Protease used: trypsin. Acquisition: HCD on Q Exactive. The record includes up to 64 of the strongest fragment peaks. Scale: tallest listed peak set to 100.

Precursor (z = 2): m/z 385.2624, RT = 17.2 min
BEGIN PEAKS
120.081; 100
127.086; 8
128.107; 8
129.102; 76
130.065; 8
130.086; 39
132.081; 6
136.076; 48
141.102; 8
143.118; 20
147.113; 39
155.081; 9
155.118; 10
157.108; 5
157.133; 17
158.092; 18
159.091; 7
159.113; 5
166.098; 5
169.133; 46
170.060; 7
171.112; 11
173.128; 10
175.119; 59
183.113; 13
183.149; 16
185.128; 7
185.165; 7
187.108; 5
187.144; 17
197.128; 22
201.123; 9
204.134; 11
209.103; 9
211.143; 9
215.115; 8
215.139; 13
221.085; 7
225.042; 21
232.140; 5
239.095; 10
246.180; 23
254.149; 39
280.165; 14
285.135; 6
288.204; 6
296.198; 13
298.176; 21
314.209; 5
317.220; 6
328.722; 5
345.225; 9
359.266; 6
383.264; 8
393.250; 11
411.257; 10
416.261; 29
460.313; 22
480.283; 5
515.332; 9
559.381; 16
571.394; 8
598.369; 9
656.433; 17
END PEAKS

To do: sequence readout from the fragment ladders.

Precursor m/z 385.2624 at 2+ works out to 768.510 Da neutral mass.

Reading the y ions from the C-terminus, with water plus a proton (19.018) as the start:
y1 147.113: +128.095 = K
y2 246.180: +99.067 = V
y3 359.266: +113.086 = L/I
y4 460.313: +101.047 = T
y5 559.381: +99.068 = V
y6 656.433: +97.052 = P
Mass difference, last y ion to MH+: 113.08 = L/I

b fragments, read from the N-terminus, starting with one proton (1.007):
b2 211.143: +210.136 = a gap consistent with L/I + P
b4 411.257: +200.114 = a gap consistent with L/I + S, or T + V
Gap between the last b ion and the whole peptide (MH+, less water): 340.25 = an open gap

The match is LPVTIVK (calculated mass 768.511 Da). The steps do not tell L from I, so the letters chosen there are not shown by the ladders.

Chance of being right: 99%
Annotation: 129.102 [y1-H2O], 130.086 [y1-NH3], 147.113 [y1], 246.180 [y2], 460.313 [y4], 298.176 [internal PVT], 656.433 [y6], 559.381 [y5], 183.149 [a2], 280.165 [internal PVT-H2O], 296.198 [internal VTI-H2O], 393.250 [b4-H2O], 411.257 [b4], 211.143 [b2], 383.264 [a4], 359.266 [y3], 328.722 [y6++], 314.209 [internal VTI]